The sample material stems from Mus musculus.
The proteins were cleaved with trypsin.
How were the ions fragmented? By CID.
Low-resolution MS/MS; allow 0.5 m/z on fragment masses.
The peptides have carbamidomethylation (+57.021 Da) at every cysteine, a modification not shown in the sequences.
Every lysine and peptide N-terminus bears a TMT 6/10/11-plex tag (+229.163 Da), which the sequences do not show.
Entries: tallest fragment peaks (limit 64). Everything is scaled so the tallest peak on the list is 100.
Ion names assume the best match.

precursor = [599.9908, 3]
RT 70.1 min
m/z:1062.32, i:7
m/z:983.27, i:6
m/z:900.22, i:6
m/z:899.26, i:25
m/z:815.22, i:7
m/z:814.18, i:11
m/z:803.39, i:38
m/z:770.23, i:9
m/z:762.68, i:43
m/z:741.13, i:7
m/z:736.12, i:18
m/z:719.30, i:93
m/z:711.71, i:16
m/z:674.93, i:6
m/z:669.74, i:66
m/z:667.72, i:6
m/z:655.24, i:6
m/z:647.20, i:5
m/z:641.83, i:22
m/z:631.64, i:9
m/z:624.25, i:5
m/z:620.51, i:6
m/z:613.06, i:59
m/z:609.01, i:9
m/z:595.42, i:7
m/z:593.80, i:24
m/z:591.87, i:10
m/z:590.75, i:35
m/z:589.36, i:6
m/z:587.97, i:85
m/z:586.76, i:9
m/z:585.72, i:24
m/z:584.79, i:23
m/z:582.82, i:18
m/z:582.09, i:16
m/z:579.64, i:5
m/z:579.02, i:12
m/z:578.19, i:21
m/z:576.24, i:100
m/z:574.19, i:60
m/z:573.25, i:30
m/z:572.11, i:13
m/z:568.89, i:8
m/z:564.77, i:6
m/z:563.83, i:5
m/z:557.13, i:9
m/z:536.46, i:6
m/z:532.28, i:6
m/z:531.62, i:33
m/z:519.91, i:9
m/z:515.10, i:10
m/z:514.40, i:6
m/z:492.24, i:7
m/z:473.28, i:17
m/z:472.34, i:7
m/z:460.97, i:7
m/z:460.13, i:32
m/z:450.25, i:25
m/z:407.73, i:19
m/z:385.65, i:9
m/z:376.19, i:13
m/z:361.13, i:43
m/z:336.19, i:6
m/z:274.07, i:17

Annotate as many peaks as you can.
y2 +VR: 274.07
y3 +S: 361.13
y4 +V: 460.13
y5 +I: 573.25
y8 2+ +EYY: 515.10
b4: 574.19
b6 +PV: 770.23
b8 +EY: 1062.32
b8 2+: 531.62
b10 2+ +YI: 669.74
b11 2+ +V: 719.30
b12 2+ +S: 762.68
b13-H2O 2+: 803.39
y7 2+ or b7 2+: 450.25
b9 2+ or y10 2+: 613.06
b7 or y7: 899.26
y4 isotope: 460.97

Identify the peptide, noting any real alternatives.
1) GSEAPVEYYIVSVR: confident

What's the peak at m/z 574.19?
It is b4 at m/z 574.19: the first 4 residues (GSEA), charge 1+.

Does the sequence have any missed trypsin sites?
Zero missed sites.

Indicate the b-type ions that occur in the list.
b4, b6, b8, b10, b11 and b12.